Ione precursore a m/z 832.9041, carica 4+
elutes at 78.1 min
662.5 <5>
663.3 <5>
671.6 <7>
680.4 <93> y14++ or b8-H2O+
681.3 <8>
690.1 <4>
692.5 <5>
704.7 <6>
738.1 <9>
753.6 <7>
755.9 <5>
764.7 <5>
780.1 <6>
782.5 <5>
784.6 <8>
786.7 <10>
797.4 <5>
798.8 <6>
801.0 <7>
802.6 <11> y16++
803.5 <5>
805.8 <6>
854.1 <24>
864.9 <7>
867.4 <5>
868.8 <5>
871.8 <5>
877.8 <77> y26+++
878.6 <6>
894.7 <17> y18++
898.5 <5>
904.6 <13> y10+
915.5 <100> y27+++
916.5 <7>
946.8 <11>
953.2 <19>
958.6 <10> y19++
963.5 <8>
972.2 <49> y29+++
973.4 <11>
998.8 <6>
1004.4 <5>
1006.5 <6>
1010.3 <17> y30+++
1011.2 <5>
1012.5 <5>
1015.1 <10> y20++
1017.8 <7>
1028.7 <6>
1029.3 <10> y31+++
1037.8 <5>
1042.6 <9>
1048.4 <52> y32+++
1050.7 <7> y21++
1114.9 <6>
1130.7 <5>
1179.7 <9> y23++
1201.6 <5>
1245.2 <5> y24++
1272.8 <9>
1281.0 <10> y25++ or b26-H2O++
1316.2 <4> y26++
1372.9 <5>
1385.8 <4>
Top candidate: GEGGNGLLAAMEEAIKIAEDPSRDGPSPTSGSSK
Probability: 0.99
Also possible: -
Elemental formula: C137H226N40O54S
Explained intensity: 60%
Bond coverage: 14 of 33
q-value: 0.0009
Neutral mass: 3327.587 Da
Stretches of unproven order: G1-E2, G6-L7, I17-A18, E19-D24, G25-K34

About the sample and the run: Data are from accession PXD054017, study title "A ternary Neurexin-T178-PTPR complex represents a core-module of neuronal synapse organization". Organisms in this study: Mus musculus and Rattus norvegicus. Sample details: material: brain membrane fraction; treatment: affinity purification with anti-GBRG2; method: Orbitrap Elite, CID top10. Enzymatic digestion was performed using trypsin. Fragment masses are of low resolution, good to about 0.5 m/z.